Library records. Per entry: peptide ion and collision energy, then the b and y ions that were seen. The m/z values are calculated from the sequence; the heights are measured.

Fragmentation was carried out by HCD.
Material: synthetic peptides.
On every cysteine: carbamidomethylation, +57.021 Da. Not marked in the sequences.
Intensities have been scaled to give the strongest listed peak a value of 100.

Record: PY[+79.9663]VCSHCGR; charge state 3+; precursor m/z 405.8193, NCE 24
175.1190	8	y1+
196.5892	2	y3++
232.1404	26	y2+
265.1186	28	y4++
308.6346	9	y5++
341.0897	18	b2+
388.6500	19	y6++
392.1711	100	y3+
412.6435	24	b6++
438.1842	26	y7++
440.1581	10	b3+
492.6588	7	b7++
529.2300	25	y4+
559.6990	68	y8++
600.1888	14	b4+
616.2620	12	y5+
687.2208	10	b5+
776.2927	10	y6+

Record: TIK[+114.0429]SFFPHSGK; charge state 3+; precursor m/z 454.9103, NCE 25
147.1128	2	y1+
204.1343	3	y2+
214.6162	1	y4++
215.1390	19	b2+
263.1426	20	y5++
291.1663	11	y3+
336.6768	5	y6++
410.2110	3	y7++
428.2252	12	y4+
453.7271	14	y8++
457.2769	8	b3+
525.2780	65	y5+
544.3090	1	b4+
574.7960	100	y9++
631.3380	7	y10++
672.3464	14	y6+
691.3774	6	b5+
819.4148	10	y7+
838.4457	4	b6+
906.4468	7	y8+

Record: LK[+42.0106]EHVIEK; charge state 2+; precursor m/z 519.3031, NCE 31
147.1128	41	y1+
276.1554	26	y2+
284.1969	49	b2+
325.1870	7	b5++
381.7291	2	b6++
389.2395	29	y3+
413.2395	13	b3+
446.2504	6	b7++
462.7611	70	y7++
488.3079	15	y4+
550.2984	26	b4+
625.3668	31	y5+
649.3668	51	b5+
754.4094	100	y6+
762.4509	34	b6+
891.4935	33	b7+
924.5149	32	y7+